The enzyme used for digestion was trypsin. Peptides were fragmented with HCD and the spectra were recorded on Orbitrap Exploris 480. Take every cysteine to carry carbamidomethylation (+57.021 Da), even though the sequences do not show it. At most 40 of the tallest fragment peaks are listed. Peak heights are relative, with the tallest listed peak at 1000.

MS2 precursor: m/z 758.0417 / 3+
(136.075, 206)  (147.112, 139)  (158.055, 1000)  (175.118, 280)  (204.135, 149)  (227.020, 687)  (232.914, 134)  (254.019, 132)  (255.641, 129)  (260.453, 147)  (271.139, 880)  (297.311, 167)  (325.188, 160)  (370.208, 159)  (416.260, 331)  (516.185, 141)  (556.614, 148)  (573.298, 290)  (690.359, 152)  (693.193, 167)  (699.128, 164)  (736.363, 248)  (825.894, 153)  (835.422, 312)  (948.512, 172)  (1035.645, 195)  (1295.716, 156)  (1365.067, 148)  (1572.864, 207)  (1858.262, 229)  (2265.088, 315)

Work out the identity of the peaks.
158.055: b(1)
271.139: b(2)
835.422: y(9)
573.298: y(7)
736.363: y(8)
136.075: immonium Y
948.512: y(10)
370.208: b(3)
1295.716: y(13)
204.135: y(2)
147.112: y(1)

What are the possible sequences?
1. (carb)-NLVQCGDFPHLLVYGPSGAGK 0.90

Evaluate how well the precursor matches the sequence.
From the calculated m/z, 758.0442, an error of -3.2 ppm follows.

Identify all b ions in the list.
b1, b2 and b3.